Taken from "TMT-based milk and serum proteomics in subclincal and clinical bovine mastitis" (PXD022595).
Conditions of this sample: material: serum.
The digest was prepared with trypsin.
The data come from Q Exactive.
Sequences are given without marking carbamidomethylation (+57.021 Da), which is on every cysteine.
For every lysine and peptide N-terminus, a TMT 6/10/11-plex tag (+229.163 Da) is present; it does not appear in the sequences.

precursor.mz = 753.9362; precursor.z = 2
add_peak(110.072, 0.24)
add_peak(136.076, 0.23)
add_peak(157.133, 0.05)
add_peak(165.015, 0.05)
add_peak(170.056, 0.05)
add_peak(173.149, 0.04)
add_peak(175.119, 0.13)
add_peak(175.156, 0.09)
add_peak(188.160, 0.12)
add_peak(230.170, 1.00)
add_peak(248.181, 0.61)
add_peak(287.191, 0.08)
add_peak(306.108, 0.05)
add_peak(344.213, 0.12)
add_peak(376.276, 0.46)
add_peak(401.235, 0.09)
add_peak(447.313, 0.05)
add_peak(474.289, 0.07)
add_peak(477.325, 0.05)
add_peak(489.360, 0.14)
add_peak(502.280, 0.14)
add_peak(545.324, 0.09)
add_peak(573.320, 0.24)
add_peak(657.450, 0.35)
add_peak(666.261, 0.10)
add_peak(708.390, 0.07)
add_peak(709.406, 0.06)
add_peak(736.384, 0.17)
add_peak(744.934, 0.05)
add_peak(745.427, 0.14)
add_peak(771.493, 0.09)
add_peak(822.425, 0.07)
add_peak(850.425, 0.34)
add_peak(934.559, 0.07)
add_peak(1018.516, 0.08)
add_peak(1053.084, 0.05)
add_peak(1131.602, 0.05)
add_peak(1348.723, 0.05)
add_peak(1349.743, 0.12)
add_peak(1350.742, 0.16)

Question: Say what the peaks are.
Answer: 376.276 y1 +K, 489.360 y2 +L, 657.450 y4 +PA, 771.493 y5 +N, 934.559 y6 +Y, 287.191 b1 +G, 401.235 b2 +N, 502.280 b3 +T, 573.320 b4 +A, 736.384 b5 +Y, 850.425 b6 +N, 1018.516 b8 +PA, 1131.602 b9 +L, 474.289 a3, 545.324 a4, 708.390 a5, 822.425 a6, 744.934 precursor-H2O++, 745.427 precursor-NH3++, 136.076 imm(Y), 230.170 cleaved tag

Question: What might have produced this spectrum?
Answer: GNTAYNPALK
Match probability: 0.99
Runners-up: -

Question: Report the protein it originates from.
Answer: Ig-like domain-containing protein (A5D7Q2), residues 74 to 83.

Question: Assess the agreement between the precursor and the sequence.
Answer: With a calculated m/z of 753.9377, the error comes to -1.9 ppm.